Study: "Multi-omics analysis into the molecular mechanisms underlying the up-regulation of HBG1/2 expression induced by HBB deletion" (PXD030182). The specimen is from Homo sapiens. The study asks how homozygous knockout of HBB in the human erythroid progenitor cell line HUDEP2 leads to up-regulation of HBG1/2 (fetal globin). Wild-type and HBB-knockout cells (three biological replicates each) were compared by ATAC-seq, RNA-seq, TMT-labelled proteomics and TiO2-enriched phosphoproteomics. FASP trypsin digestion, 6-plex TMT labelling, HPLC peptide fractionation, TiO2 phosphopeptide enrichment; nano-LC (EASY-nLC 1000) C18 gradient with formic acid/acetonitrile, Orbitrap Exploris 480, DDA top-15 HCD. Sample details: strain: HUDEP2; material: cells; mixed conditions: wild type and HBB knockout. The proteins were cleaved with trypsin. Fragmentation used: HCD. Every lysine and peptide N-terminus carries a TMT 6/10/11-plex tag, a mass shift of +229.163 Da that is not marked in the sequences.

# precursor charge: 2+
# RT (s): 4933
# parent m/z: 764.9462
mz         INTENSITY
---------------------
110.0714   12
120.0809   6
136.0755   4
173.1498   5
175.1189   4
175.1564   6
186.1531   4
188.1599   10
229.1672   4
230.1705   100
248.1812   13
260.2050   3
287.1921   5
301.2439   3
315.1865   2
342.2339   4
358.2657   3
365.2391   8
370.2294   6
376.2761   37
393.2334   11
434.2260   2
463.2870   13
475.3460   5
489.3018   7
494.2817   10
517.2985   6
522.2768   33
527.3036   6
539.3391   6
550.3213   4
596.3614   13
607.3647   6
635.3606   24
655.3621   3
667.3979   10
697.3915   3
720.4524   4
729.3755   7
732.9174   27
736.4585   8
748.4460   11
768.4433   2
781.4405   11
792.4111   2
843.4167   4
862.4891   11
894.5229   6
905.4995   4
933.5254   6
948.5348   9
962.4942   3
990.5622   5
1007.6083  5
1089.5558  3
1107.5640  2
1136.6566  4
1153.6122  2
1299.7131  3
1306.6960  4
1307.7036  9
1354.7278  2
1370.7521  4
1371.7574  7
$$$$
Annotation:
376.2761 y1
539.3391 y2
596.3614 y3
667.3979 y4
781.4405 y5
894.5229 y6
1007.6083 y7
1136.6566 y8
393.2334 b1
522.2768 b2
635.3606 b3
748.4460 b4
862.4891 b5
933.5254 b6
1153.6122 b8
358.2657 y1-H2O
365.2391 a1
494.2817 a2
607.3647 a3
720.4524 a4
136.0755 immonium Y
230.1705 whole tag
Top candidate: YELLNAGYK
Assignment confidence: 99%
Monoisotopic mass: 1527.8703 Da
Explained intensity: 57%
Cleavages seen: 8 of 8
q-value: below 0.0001
Organism: Homo sapiens
Neutral mass: 1527.878 Da
Order not shown by the fragments: none